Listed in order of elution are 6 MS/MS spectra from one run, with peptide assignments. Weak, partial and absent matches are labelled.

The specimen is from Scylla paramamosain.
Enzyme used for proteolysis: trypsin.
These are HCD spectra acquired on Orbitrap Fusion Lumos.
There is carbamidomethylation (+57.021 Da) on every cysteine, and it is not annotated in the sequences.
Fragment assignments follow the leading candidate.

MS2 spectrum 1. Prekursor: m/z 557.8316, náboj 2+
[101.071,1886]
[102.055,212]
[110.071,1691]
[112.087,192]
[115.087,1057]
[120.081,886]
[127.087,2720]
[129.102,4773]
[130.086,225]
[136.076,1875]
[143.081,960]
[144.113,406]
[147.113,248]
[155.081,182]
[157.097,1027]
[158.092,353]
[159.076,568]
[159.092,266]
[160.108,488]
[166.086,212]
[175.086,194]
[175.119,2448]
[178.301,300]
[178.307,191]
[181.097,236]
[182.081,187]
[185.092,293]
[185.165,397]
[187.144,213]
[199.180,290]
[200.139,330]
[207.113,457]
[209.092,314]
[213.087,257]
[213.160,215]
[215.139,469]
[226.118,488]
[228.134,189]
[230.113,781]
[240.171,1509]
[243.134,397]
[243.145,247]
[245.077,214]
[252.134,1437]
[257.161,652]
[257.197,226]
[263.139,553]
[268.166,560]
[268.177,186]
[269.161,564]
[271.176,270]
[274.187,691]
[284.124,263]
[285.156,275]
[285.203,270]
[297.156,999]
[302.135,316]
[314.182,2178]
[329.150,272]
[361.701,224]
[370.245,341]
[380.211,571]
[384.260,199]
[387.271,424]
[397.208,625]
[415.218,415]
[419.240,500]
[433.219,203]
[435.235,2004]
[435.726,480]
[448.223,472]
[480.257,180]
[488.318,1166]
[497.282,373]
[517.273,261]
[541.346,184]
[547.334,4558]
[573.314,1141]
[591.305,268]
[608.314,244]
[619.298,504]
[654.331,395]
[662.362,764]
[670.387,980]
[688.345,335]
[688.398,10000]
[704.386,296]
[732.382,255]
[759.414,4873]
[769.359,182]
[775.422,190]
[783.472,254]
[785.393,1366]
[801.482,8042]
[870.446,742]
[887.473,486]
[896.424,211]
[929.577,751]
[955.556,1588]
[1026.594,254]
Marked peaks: 175.119 is y1 +R; 274.187 is y2 +V; 387.271 is y3 +L; 488.318 is y4 +T; 688.398 is y6 +EA; 801.482 is y7 +I; 143.081 is b2 +AA; 314.182 is b3 +K(+43.01); 158.092 is y1-NH3; 257.161 is y2-NH3; 370.245 is y3-NH3; 541.346 is y5-H2O; 271.176 is y5-H2O++; 670.387 is y6-H2O; 783.472 is y7-H2O; 955.556 is y8-NH3; 1026.594 is y9-NH3; 297.156 is b3-NH3; 115.087 is a2; 284.124 is internal EAT-H2O; 302.135 is internal EAT; 415.218 is internal IEAT; 102.055 is imm. E; 112.087 is imm. R-NH3
Peptide call: AAK(+43.01)IEATLVR (0.90)
PTMs: carbamylation on K3 | Molecular formula: C48H87N15O15 | Precursor error: -1.8 ppm | Share of listed intensity explained: 39% | Residues whose order the peaks leave open: E5-A6

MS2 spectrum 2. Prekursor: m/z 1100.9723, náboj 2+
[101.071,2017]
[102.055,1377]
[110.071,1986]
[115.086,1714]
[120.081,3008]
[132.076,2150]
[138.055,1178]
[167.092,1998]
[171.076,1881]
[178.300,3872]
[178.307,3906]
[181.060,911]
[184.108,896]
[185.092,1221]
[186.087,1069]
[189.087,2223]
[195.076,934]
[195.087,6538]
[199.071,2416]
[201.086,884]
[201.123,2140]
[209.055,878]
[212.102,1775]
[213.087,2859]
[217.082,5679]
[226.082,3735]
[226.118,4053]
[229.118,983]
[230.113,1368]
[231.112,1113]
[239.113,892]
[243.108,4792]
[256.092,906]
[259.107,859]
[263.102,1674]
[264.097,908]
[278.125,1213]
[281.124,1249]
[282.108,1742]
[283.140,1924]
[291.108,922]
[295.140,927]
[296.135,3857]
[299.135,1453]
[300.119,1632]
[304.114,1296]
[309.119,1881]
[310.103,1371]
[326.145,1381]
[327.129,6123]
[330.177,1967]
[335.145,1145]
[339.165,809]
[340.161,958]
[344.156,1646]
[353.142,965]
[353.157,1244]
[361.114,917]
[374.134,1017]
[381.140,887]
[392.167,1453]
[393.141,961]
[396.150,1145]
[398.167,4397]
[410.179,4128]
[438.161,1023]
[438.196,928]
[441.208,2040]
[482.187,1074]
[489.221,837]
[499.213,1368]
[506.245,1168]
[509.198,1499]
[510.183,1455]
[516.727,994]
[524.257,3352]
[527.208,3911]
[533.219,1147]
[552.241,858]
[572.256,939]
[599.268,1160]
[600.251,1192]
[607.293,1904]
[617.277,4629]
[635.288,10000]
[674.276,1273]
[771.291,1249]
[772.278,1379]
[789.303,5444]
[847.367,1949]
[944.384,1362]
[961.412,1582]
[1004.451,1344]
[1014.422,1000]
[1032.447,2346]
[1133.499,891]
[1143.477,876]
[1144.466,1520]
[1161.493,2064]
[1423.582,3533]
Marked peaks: 195.087 is b2 +GH; 296.135 is b3 +T; 353.157 is b4 +G; 410.179 is b5 +G; 635.288 is b7 +PQ; 847.367 is b9 +PD; 961.412 is b10 +N; 1032.447 is b11 +A; 516.727 is b11++; 1161.493 is b12 +E; 1423.582 is b14 +FD; 217.082 is y2-H2O; 304.114 is y3-H2O; 533.219 is y5-H2O; 278.125 is b3-H2O; 335.145 is b4-H2O; 392.167 is b5-H2O; 489.221 is b6-H2O; 617.277 is b7-H2O; 944.384 is b10-NH3; 1143.477 is b12-H2O; 1144.466 is b12-NH3; 167.092 is a2; 607.293 is a7; 1004.451 is a11; 1133.499 is a12; 212.102 is internal GGP; 283.140 is internal GPQ; 326.145 is internal NQT-H2O; 327.129 is internal PDN; 340.161 is internal GGPQ; 344.156 is internal NQT; 398.167 is internal PDNA; 438.196 is internal PQPD; 527.208 is internal PDNAE; 552.241 is internal PQPDN; 674.276 is internal PDNAEF; 101.071 is imm. Q; 102.055 is imm. E; 110.071 is imm. H; 120.081 is imm. F
Peptide call: GHTGGPQPDNAEFDINQTSES (0.99)
PTMs: none | Molecular formula: C90H133N27O38 | Precursor error: -0.2 ppm | Share of listed intensity explained: 50% | Termini: one end was not made by the enzyme | Residues whose order the peaks leave open: G1-H2, P6-Q7, P8-D9, F13-D14, I15-S21

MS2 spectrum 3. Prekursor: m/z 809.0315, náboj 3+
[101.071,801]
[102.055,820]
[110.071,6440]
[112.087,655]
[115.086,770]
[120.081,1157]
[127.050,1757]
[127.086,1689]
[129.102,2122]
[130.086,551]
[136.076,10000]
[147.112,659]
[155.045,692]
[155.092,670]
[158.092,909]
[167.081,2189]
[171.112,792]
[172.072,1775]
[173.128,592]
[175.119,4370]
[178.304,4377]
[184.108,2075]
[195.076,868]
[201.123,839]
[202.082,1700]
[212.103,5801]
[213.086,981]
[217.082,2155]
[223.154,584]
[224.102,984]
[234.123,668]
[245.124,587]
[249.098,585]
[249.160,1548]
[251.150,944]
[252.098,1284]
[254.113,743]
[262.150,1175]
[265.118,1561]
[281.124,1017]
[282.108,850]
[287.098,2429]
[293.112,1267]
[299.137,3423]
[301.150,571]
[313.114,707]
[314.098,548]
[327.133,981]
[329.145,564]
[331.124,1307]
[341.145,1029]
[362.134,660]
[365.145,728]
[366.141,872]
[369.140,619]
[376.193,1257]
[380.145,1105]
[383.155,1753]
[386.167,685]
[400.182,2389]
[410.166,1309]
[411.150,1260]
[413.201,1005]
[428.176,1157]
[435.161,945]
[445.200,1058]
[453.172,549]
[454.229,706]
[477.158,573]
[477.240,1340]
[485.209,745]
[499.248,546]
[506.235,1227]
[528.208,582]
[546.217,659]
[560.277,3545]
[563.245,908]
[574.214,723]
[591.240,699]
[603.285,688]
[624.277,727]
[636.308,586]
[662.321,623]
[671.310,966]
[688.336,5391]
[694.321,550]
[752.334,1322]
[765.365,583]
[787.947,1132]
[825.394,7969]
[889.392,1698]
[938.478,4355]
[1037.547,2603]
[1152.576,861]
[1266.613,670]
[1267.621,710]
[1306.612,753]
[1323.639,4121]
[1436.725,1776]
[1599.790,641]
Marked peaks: 175.119 is y1 +R; 262.150 is y2 +S; 376.193 is y3 +N; 477.240 is y4 +T; 624.277 is y5 +M(+15.99); 752.334 is y6 +Q; 889.392 is y7 +H; 445.200 is y7++; 694.321 is y12++; 172.072 is b2 +GN; 158.092 is y1-NH3; 245.124 is y2-NH3; 560.277 is y5-CH4SO; 688.336 is y6-CH4SO; 825.394 is y7-CH4SO; 413.201 is y7-CH4SO++; 938.478 is y8-CH4SO; 1037.547 is y9-CH4SO; 1152.576 is y10-CH4SO; 1266.613 is y11-CH4SO; 1323.639 is y12-CH4SO; 662.321 is y12-CH4SO++; 1436.725 is y13-CH4SO; 1599.790 is y14-CH4SO; 155.045 is b2-NH3; 252.098 is b3-NH3; 366.141 is b4-NH3; 453.172 is b5-NH3; 287.098 is internal GND; 313.114 is internal NSE-H2O; 329.145 is internal NDV; 331.124 is internal NSE; 362.134 is internal SEY-H2O; 380.145 is internal SEY; 386.167 is internal GNDV; 400.182 is internal LGND; 428.176 is internal PNSE; 591.240 is internal PNSEY; 101.071 is imm. Q; 102.055 is imm. E; 110.071 is imm. H; 112.087 is imm. R-NH3; 136.076 is imm. Y; 1267.621 is y11-CH4SO iso1
Peptide call: GNPNSEYYLGNDVLHQM(+15.99)TNSR (0.90)
PTMs: oxidation on M17 | Molecular formula: C101H153N31O37S | Precursor error: -1.6 ppm | Share of listed intensity explained: 56% | Protein: Fibrinogen C-terminal domain-containing protein (O3P69_015306, A0AAW0T5P5) | Location: 215-235 | Termini: one end was not made by the enzyme | Residues whose order the peaks leave open: G1-N2, P3-L9, G10-L14

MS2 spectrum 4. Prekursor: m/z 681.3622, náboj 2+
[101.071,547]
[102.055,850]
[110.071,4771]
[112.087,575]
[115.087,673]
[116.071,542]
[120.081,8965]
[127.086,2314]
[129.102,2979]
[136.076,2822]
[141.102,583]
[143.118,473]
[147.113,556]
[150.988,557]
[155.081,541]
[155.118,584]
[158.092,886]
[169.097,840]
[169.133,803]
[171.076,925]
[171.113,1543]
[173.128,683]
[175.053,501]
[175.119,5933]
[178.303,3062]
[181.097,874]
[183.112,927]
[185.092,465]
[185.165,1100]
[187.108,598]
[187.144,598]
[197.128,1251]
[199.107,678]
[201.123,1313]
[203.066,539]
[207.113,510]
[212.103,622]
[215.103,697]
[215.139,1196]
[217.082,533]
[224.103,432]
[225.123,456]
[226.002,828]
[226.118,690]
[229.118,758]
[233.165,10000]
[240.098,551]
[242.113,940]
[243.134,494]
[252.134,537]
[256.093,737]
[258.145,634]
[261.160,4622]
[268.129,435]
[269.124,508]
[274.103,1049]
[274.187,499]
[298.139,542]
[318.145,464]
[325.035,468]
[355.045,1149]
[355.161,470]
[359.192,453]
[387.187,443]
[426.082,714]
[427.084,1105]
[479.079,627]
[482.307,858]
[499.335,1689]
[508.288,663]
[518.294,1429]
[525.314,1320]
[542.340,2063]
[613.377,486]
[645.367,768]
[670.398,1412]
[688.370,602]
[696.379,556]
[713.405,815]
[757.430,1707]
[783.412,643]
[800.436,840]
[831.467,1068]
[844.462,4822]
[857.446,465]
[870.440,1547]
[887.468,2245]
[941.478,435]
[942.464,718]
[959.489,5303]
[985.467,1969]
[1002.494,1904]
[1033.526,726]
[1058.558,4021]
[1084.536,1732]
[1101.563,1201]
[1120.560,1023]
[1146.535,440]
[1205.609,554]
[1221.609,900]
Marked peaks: 175.119 is y1 +R; 542.340 is y4 +PVK(+43.01); 713.405 is y6 +GN; 800.436 is y7 +S; 887.468 is y8 +S; 1002.494 is y9 +D; 1101.563 is y10 +V; 261.160 is b2 +FL; 158.092 is y1-NH3; 525.314 is y4-NH3; 696.379 is y6-NH3; 783.412 is y7-NH3; 870.440 is y8-NH3; 985.467 is y9-NH3; 1084.536 is y10-NH3; 233.165 is a2; 269.124 is internal GNP; 112.087 is imm. R-NH3; 120.081 is imm. F
Peptide call: FLVDSSGNPVK(+43.01)R (0.25)

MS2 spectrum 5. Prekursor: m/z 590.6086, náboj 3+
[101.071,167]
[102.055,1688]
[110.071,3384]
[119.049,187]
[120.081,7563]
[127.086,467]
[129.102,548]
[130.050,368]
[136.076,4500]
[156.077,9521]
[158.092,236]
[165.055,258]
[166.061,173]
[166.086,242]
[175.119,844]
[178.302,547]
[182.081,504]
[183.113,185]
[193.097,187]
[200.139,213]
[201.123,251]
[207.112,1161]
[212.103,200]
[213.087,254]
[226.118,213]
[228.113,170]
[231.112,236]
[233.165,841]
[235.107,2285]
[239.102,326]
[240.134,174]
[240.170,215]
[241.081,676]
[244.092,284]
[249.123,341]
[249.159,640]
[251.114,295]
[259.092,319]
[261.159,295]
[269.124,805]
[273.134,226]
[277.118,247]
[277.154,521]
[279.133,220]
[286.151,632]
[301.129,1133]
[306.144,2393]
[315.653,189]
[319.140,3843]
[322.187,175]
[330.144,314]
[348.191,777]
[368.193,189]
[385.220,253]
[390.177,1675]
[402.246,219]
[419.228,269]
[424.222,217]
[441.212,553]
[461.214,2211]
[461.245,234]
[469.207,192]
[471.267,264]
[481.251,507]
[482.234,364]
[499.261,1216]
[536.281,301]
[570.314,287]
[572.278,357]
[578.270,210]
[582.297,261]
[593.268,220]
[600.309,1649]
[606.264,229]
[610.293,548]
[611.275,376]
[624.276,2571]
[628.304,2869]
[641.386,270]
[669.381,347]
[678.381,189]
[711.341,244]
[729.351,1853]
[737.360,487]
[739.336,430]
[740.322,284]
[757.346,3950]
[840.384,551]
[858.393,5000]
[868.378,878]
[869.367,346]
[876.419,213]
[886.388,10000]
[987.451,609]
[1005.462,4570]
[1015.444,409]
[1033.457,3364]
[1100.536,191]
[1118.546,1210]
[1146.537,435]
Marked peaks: 156.077 is y1 +H; 319.140 is y2 +Y; 390.177 is y3 +A; 461.214 is y4 +A; 231.112 is y4++; 624.276 is y5 +Y; 737.360 is y6 +I; 286.151 is b2 +ER; 385.220 is b3 +V; 499.261 is b4 +N; 628.304 is b5 +E; 757.346 is b6 +E; 886.388 is b7 +E; 1033.457 is b8 +F; 1146.537 is b9 +I; 301.129 is y2-H2O; 269.124 is b2-NH3; 368.193 is b3-NH3; 481.251 is b4-H2O; 482.234 is b4-NH3; 610.293 is b5-H2O; 611.275 is b5-NH3; 306.144 is b5-NH3++; 739.336 is b6-H2O; 740.322 is b6-NH3; 868.378 is b7-H2O; 869.367 is b7-NH3; 1015.444 is b8-H2O; 102.055 is a1; 471.267 is a4; 600.309 is a5; 729.351 is a6; 858.393 is a7; 1005.462 is a8; 1118.546 is a9; 207.112 is internal YA-CO; 233.165 is internal FI-CO; 235.107 is internal YA; 241.081 is internal EE-H2O; 244.092 is internal NE; 249.123 is internal EF-CO; 249.159 is internal IY-CO; 259.092 is internal EE; 261.159 is internal FI; 277.118 is internal EF; 277.154 is internal IY; 348.191 is internal IYA; 419.228 is internal IYAA; 424.222 is internal FIY; 469.207 is internal YAAY; 110.071 is imm. H; 120.081 is imm. F; 136.076 is imm. Y
Peptide call: ERVNEEEFIYAAYH (0.99)
PTMs: none | Molecular formula: C80H112N20O26 | Precursor error: -1.0 ppm | Share of listed intensity explained: 87% | Termini: one end was not made by the enzyme | Residues whose order the peaks leave open: E1-R2

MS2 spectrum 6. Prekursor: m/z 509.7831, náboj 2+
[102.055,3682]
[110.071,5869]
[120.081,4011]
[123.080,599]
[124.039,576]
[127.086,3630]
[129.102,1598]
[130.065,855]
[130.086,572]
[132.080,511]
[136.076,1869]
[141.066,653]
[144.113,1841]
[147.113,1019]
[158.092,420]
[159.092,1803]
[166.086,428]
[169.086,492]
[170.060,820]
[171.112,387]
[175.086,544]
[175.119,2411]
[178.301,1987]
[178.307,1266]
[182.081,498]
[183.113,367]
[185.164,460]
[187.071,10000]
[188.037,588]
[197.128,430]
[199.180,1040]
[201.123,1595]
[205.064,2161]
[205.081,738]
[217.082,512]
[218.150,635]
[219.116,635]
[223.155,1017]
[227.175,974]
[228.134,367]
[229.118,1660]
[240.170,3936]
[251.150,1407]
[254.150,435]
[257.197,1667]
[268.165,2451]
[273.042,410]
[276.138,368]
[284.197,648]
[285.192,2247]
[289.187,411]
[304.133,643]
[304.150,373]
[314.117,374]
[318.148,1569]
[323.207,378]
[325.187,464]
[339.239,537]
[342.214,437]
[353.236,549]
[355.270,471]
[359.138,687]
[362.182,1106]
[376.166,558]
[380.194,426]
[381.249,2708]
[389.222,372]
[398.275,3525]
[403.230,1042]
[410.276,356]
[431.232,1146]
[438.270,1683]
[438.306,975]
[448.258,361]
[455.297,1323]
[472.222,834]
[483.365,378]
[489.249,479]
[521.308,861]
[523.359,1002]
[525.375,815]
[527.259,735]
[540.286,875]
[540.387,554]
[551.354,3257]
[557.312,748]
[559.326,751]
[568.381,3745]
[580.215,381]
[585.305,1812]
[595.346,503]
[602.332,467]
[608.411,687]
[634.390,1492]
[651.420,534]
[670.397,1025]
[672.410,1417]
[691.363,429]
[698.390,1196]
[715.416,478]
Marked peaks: 205.081 is y2 +EG; 304.150 is y3 +V; 285.192 is b2 +K(+43.01)L; 398.275 is b3 +L; 568.381 is b5 +IG; 715.416 is b6 +M(+15.99); 187.071 is y2-H2O; 268.165 is b2-NH3; 381.249 is b3-NH3; 551.354 is b5-NH3; 651.420 is b6-CH4SO; 698.390 is b6-NH3; 144.113 is a1; 257.197 is a2; 540.387 is a5; 284.197 is internal LIG; 304.133 is internal GM(+15.99)V; 318.148 is internal IGM(+15.99); 431.232 is internal LIGM(+15.99); 102.055 is imm. E
Peptide call: K(+43.01)LLIGM(+15.99)VEG (0.85)
PTMs: carbamylation on K1 and oxidation on M6 | Molecular formula: C44H79N11O14S | Precursor error: -1.2 ppm | Share of listed intensity explained: 35% | Protein: Annexin (O3P69_015822, A0AAW0T7Q6) | Location: 550-558 | Residues whose order the peaks leave open: K1-L2, I4-G5, E8-G9